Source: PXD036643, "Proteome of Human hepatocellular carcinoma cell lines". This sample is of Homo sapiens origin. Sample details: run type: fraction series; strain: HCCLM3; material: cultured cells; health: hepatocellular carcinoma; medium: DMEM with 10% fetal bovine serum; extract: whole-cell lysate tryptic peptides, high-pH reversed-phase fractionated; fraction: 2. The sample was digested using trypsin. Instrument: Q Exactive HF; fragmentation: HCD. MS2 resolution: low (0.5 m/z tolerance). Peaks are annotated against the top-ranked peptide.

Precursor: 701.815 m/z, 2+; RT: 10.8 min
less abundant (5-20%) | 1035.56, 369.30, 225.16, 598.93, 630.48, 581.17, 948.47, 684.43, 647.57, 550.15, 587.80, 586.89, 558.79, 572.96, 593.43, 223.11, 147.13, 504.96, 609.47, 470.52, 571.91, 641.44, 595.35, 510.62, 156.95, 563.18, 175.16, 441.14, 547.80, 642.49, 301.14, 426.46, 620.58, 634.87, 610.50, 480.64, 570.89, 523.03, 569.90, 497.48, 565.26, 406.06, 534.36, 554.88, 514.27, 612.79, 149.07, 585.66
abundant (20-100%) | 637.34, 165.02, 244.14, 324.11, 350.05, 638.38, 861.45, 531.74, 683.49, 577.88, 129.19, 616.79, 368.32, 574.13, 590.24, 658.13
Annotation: [(129.19, "y1-H2O"), (147.13, "y1"), (350.05, "b3-H2O"), (368.32, "b3"), (406.06, "y4"), (514.27, "a5"), (586.89, "y12 2+"), (590.24, "y6"), (861.45, "y9"), (948.47, "y10"), (1035.56, "y11")]
Assignment: VMHSSPSSPSSDGK
Confidence in the match: 98%
Formula: C56H91N17O23S
Bonds covered: 7 of 13
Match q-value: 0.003
Source protein: Oxysterol-binding protein 2 (OSBP2, Q969R2)
Protein positions: 759-772